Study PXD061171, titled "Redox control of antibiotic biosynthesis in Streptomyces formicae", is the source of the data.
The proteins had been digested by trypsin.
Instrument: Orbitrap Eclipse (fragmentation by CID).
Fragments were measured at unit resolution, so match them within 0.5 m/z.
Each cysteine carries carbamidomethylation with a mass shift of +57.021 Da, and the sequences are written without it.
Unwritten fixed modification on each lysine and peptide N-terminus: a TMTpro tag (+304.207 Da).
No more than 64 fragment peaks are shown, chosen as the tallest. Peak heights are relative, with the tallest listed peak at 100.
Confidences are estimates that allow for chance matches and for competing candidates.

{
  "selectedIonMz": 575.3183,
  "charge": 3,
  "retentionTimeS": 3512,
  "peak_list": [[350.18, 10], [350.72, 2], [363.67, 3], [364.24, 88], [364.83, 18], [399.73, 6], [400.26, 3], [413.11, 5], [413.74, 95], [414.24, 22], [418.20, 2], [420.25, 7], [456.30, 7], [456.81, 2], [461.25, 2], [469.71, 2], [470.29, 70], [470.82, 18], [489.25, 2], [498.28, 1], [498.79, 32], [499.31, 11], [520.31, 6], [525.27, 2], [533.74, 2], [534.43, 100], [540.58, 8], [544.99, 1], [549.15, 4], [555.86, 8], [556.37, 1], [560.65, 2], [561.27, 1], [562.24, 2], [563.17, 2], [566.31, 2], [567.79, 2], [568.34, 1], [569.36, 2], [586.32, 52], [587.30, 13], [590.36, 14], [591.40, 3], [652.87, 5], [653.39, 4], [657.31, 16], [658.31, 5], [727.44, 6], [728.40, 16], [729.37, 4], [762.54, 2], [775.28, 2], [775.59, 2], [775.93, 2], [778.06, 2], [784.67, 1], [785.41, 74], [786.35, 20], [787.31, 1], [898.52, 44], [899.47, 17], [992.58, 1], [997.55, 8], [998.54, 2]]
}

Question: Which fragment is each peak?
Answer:
586.32	y6
657.31	y7 +A
728.40	y8 +A
364.83	y8++
785.41	y9 +G
898.52	y10 +L
997.55	y11 +V
652.87	y14++ +GLH
420.25	b1 +D
590.36	b3 +GL
727.44	b4 +H
364.24	b4++
413.74	b5++ +V
470.29	b6++ +L
498.79	b7++ +G
534.43	b8++ +A
400.26	y4-H2O
525.27	b8-H2O++
587.30	y6 iso1
591.40	b3 iso1
658.31	y7 iso1
729.37	y8 iso1
786.35	y9 iso1
899.47	y10 iso1
998.54	y11 iso1

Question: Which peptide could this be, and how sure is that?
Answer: DGLHVLGAAPAGADR (prob. 0.99)

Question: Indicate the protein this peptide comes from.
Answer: CobN component of cobalt chelatase involved in B12 biosynthesis (KY5_6081c, A0A291QHA5), residues 735 to 749.

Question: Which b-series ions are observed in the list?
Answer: b1, b3, b4, b5, b6, b7 and b8.

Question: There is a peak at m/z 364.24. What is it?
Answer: The peak at m/z 364.24 comes from b4++, that is, the first 4 residues (DGLH), charge 2+.